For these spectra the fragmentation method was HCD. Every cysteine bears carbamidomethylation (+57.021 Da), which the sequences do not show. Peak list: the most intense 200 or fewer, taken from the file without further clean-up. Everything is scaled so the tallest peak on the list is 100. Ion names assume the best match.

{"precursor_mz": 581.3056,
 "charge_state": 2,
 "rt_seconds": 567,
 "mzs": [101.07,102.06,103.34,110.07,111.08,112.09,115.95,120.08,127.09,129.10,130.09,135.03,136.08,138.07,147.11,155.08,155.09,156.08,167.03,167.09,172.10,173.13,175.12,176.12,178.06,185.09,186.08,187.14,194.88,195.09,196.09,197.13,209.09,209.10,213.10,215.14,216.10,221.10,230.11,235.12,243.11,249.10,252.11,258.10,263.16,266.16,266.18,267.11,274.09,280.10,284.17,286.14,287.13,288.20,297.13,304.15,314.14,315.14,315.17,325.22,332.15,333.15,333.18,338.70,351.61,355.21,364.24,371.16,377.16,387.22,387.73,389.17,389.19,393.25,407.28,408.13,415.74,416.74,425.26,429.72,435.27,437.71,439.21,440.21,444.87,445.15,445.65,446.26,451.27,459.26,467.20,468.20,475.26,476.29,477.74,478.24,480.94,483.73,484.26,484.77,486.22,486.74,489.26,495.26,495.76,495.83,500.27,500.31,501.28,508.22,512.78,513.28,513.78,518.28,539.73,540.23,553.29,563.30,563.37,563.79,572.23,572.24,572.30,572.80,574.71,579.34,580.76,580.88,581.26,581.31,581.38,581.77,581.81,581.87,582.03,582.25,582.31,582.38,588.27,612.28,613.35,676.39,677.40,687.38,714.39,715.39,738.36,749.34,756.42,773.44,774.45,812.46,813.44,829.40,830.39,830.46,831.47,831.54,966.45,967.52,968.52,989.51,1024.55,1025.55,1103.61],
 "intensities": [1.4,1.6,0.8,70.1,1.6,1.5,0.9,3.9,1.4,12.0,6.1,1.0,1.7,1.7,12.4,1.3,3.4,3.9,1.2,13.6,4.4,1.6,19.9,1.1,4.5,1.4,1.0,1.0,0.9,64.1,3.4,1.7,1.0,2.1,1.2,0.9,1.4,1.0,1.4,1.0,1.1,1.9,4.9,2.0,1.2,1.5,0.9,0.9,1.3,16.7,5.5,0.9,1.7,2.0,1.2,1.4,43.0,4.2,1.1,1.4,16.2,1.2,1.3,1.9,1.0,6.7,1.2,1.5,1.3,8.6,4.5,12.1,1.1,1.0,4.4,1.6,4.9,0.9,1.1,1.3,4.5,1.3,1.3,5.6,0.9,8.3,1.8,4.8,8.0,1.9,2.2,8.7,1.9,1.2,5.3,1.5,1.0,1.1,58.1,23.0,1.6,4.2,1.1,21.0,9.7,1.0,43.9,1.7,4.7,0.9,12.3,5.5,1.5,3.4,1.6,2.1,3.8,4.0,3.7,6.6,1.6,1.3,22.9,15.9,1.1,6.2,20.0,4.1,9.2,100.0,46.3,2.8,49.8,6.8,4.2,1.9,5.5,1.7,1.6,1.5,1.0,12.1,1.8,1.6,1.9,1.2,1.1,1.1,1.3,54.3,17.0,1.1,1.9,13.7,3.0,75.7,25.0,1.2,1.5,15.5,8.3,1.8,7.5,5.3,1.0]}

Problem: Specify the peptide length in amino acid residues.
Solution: A total of 11 residues.

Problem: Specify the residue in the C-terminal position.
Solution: Arginine (R)

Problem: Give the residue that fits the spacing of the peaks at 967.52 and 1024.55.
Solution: It works out to 57.03, which fits glycine (G) (residue mass 57.02).

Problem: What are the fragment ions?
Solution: immonium H at 110.07 | immonium H isotope at 111.08 | immonium R-NH3 at 112.09 | internal GP-CO at 127.09 | internal GP at 155.08 | a2 at 167.09 | y1 at 175.12 | y1 isotope at 176.12 | b2 at 195.09 | b2 isotope at 196.09 | internal GHG at 252.11 | y2 at 288.20 | a3 at 304.15 | b3-H2O at 314.14 | b3-H2O isotope at 315.14 | b3 at 332.15 | b3 isotope at 333.15 | y6++ at 338.70 | b4-H2O at 371.16 | y7++ at 387.22 | y7++ isotope at 387.73 | b4 at 389.17 | internal HGPP at 389.19 | y8++ at 415.74 | y3 at 425.26 | b9++ at 437.71 | y9++ at 484.26 | y9++ isotope at 484.77 | b5 at 486.22 | y10++ at 512.78 | y10++ isotope at 513.28 | y10++ 2nd isotope at 513.78 | p-H2O++ at 572.30 | p-H2O++ isotope at 572.80 | y5 at 579.34 | p++ at 581.31 | p++ isotope at 581.81 | y6 at 676.39 | y6 isotope at 677.40 | y7-NH3 at 756.42 | y7 at 773.44 | y7 isotope at 774.45 | y8-NH3 at 813.44 | y8 at 830.46 | y8 isotope at 831.47 | y9 at 967.52 | y9 isotope at 968.52 | y10 at 1024.55 | y10 isotope at 1025.55

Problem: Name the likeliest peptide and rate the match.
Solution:
#1 HGHGPPPGHLR: 0.99

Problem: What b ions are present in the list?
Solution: b2, b3, b4, b5 and b9.

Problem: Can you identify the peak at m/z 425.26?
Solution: m/z: 425.26 | Ion: y3 | Description: the last 3 residues (HLR), charge 1+

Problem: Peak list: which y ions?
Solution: y1, y2, y3, y5, y6, y7, y8, y9 and y10.

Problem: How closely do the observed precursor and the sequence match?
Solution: The calculated m/z equals 581.3049; accordingly, the error equals +1.3 ppm.